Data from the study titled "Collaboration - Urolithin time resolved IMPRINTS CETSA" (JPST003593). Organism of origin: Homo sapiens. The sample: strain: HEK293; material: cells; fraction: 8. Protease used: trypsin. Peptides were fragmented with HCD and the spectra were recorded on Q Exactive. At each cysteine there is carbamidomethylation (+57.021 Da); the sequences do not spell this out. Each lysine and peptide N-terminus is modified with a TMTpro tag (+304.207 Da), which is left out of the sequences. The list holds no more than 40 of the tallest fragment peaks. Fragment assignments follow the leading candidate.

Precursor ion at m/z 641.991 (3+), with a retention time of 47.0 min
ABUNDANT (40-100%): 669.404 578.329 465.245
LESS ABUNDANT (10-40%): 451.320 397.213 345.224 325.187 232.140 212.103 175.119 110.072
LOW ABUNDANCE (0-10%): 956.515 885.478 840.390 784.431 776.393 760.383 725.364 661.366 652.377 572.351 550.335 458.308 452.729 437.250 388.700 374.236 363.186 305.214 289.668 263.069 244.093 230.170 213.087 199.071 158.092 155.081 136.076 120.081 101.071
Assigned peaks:
| m/z | ion |
|---|---|
| 175.119 | y1+ +R |
| 232.140 | y2+ +G |
| 345.224 | y3+ +L |
| 458.308 | y4+ +I |
| 572.351 | y5+ +N |
| 669.404 | y6+ +P |
| 784.431 | y7+ +D |
| 885.478 | y8+ +T |
| 956.515 | y9+ +A |
| 465.245 | b1+ +C |
| 578.329 | b2+ +L |
| 725.364 | b3+ +M(ox) |
| 840.390 | b4+ +D |
| 158.092 | y1-NH3+ |
| 652.377 | y6-NH3+ |
| 661.366 | b3-CH4SO+ |
| 776.393 | b4-CH4SO+ |
| 437.250 | a1+ |
| 550.335 | a2+ |
| 212.103 | int PN |
| 213.087 | int DP |
| 244.093 | int DQ |
| 263.069 | int M(ox)D |
| 325.187 | int PNI |
| 101.071 | immonium Q |
| 305.214 | whole tag |
Top candidate: CLM(ox)DQATDPNILGR (confidence 99%)
Modified residues: oxidation on M3 | Share of listed intensity explained: 81% | From protein: DNA-dependent protein kinase catalytic subunit (PRKDC, P78527) | Protein positions: 4106-4119 | Protein's organism: Homo sapiens